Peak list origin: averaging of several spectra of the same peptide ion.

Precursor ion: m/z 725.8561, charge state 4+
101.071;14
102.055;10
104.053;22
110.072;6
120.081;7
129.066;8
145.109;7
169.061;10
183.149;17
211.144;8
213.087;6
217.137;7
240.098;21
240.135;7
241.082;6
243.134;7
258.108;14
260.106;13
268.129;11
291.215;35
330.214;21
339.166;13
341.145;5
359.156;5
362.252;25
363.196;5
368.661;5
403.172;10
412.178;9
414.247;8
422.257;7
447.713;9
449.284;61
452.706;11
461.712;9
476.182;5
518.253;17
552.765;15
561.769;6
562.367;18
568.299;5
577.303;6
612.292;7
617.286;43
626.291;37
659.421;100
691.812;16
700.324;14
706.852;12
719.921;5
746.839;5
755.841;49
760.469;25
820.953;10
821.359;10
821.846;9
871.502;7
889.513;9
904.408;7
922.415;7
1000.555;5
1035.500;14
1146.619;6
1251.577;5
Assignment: [iTRAQ4plex]-SS[Phospho]ISHSVLSEMQMIEQETPLSAK[iTRAQ4plex] (confidence 55%); or [iTRAQ4plex]-S[Phospho]SISHSVLSEMQMIEQETPLSAK[iTRAQ4plex] (confidence 20%); or [iTRAQ4plex]-SSIS[Phospho]HSVLSEMQMIEQETPLSAK[iTRAQ4plex] (confidence 20%)
Localization is not certain.
Source protein: ADP-ribosylation factor GTPase-activating protein 2 (Arfgap2, Q99K28) | Residues: 313-335 | Taxon: Mus musculus
Fragment assignments (best match):
101.071  Q immonium
102.055  E immonium
104.053  M immonium
110.072  H immonium
145.109  intact tag
183.149  int PL-CO
211.144  int PL
240.098  int EQ-H2O
243.134  int IE
258.108  int EQ
260.106  int MQ
291.215  y1
330.214  y5^2
341.145  int QET-H2O
359.156  int QET
362.252  y2
368.661  b5^2
403.172  b6-H2O^2
412.178  b6^2
414.247  b3-H3PO4
449.284  y3
452.706  b7-H2O^2
461.712  b7^2
476.182  int SEMQ
518.253  b8^2
552.765  b9-H2O^2
561.769  b9^2
562.367  y4
577.303  b10-H3PO4^2
617.286  b10-H2O^2
626.291  b10^2
659.421  y5
691.812  b11^2
706.852  b12-H3PO4^2
746.839  b12-H2O^2
755.841  b12^2
760.469  y6
821.359  b13^2
871.502  y7-H2O
889.513  y7
904.408  b7-H2O
922.415  b7
1035.500  b8
1146.619  y9
1251.577  b10

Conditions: Organism: Mus musculus. Fragment ions were generated by HCD.